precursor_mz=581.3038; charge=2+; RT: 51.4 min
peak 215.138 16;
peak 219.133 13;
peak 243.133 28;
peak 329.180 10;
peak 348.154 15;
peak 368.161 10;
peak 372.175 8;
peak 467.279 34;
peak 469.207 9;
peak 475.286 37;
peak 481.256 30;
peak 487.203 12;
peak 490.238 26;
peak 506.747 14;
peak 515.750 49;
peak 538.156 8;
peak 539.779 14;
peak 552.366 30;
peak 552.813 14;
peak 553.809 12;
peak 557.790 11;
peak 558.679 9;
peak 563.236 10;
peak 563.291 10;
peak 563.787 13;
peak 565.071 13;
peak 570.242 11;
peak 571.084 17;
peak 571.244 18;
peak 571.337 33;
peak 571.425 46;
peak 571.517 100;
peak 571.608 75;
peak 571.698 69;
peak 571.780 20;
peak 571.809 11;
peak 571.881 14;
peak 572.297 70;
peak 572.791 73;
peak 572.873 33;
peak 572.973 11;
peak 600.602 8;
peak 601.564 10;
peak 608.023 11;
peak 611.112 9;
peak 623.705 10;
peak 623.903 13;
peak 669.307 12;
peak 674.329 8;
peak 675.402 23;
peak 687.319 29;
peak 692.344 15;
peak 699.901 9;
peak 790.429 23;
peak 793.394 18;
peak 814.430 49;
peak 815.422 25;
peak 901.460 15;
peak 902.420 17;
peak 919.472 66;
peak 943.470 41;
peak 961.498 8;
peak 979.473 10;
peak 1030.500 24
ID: LEEDSLKQSL
Confidence in the match: almost certain, 99%
Mass error: +0.5 ppm
Share of listed intensity explained: 37%
Bond coverage: 6 of 9
Source protein: Protein prune homolog 2 (PRUNE2, Q8WUY3)
Species: Homo sapiens
Stretches of unproven order: L1-E2, S5-L6, K7-Q8
Assigned peaks: y(2) +SL (219.13); y(4) +KQ (475.29); y(6) +SL (675.40); y(7) +D (790.43); y(8) +E (919.47); b(2) +LE (243.13); b(3) +E (372.18); b(4) +D (487.20); b(6) +SL (687.32); b(8) +KQ (943.47); b(9) +S (1030.50); b(9) 2+ (515.75); y(3)-H2O (329.18); y(8)-H2O (901.46); b(6)-H2O (669.31); b(9)-H2O 2+ (506.75); a(2) (215.14); p-H2O 2+ (572.30); p-NH3 2+ (572.79)

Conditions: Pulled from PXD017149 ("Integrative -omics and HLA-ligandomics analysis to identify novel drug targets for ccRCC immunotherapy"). Sample organism: Homo sapiens. The peptides went into the measurement without being digested by a protease. Instrument: LTQ Orbitrap; fragmentation: CID.